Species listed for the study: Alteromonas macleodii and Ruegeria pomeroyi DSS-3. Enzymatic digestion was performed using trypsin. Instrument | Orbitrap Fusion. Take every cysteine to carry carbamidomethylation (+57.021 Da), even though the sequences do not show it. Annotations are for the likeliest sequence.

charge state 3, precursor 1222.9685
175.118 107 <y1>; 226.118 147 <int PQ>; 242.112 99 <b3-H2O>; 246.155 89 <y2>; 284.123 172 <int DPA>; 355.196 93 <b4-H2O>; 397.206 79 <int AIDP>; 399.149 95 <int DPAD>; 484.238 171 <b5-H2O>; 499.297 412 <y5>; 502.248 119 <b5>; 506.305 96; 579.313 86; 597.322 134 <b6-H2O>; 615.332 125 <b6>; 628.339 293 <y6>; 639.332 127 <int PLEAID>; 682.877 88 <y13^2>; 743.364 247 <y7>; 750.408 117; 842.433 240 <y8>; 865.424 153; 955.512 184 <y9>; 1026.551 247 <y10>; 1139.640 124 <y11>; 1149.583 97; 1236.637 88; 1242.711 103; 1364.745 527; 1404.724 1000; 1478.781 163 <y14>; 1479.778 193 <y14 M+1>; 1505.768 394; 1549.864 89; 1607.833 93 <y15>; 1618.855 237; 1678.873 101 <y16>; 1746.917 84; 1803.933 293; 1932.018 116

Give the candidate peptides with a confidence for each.
TASIELPEPLEAIDPADLLAENPQLALVDEPGVAR
Match probability: 90%

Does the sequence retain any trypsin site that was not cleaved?
Zero.

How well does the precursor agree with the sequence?
The mass error is -5.5 ppm, as the calculated m/z is 1222.9753.

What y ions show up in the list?
y1, y2, y5, y6, y7, y8, y9, y10, y11, y13, y14, y15 and y16.

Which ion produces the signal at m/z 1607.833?
Ion: y15. m/z: 1607.833. Corresponds to the last 15 residues (ENPQLALVDEPGVAR), charge 1+.